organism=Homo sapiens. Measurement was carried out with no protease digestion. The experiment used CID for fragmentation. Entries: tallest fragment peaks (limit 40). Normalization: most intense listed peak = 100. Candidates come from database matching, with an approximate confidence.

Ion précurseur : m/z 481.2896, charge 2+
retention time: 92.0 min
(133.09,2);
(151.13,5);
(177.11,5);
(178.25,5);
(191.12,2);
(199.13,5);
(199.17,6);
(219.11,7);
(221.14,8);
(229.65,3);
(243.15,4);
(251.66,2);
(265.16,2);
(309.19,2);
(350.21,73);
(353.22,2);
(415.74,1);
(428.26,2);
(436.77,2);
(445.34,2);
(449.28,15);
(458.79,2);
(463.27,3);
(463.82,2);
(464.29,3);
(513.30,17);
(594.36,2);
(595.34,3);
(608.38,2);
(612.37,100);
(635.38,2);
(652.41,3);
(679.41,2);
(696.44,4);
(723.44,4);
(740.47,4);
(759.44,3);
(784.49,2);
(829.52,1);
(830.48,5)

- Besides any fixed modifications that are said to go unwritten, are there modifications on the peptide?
  No.

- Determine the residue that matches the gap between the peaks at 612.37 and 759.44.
  A difference of 147.07 is observed; it matches phenylalanine (F), residue mass 147.07.

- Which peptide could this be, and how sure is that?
  - ALTNLVFAL	0.98

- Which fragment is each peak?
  [(191.12, "internal FA-CO"), (219.11, "internal FA"), (350.21, "y_3"), (449.28, "y_4"), (513.30, "b_5"), (594.36, "b_6-H2O"), (595.34, "b_6-NH3"), (612.37, "b_6"), (759.44, "b_7"), (830.48, "b_8")]

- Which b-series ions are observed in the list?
  b5, b6, b7 and b8.